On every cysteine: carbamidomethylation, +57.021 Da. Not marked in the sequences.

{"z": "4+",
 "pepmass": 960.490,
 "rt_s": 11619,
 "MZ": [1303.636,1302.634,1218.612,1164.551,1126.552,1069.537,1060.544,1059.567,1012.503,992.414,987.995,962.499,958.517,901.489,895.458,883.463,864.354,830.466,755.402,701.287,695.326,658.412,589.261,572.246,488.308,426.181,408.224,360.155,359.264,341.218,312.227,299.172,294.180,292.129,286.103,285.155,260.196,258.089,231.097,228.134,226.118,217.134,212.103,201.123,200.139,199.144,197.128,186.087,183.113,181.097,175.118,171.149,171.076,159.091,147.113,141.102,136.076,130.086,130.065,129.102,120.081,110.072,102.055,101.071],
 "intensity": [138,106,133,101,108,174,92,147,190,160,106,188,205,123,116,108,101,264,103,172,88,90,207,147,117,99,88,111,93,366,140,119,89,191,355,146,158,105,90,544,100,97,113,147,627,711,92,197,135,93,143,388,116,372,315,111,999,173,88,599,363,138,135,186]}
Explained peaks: immonium Q (101.071) | immonium E (102.055) | y1-18 (129.102) | y1-17 (130.086) | immonium Y (136.076) | y1 (147.113) | a2 (171.149) | b2 (199.144) | y2 (260.196) | QVG internal (285.155) | GQL internal (299.172) | b3 (312.227) | y3 (359.264) | y4 (488.308) | PCSVQ internal (572.246) | y6 (658.412) | PCSVQE internal (701.287) | b7 (755.402) | b8 (883.463) | y9 (901.489) | y10 (958.517) | y20^2+ (987.995) | b9 (1012.503) | y11 (1059.567) | y21-18^2+ (1060.544) | y21^2+ (1069.537) | y24^2+ (1218.612) | y13 (1302.634) | b11 (1303.636)
Candidates: {"VVLPCSVQEYQVGQLYSVAEASKNETGGGEGIEVLK selected as M+1": "90%"}
Modified residues: only the fixed ones
Share of listed intensity explained: 50%
Cleavages seen: 18 of 35
From protein: Phosphatidylinositol transfer protein beta isoform (PITPNB, P48739)
Taxon: Homo sapiens
Neutral mass: 3837.931 Da (M+1 peak)
Order not fixed by the main ion series: P4-V7, Y10-Q11, G13-L15, S17-K23, N24-E25, G28-E30, G31-I32

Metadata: Origin (species): Homo sapiens. Recorded for this sample: strain: ZR-75-1; material: cultured breast cancer cells; health: breast carcinoma cell line; method: label-free LC-MS/MS, Q Exactive. The peptides come from proteins digested with trypsin. Note that fragmentation was by HCD.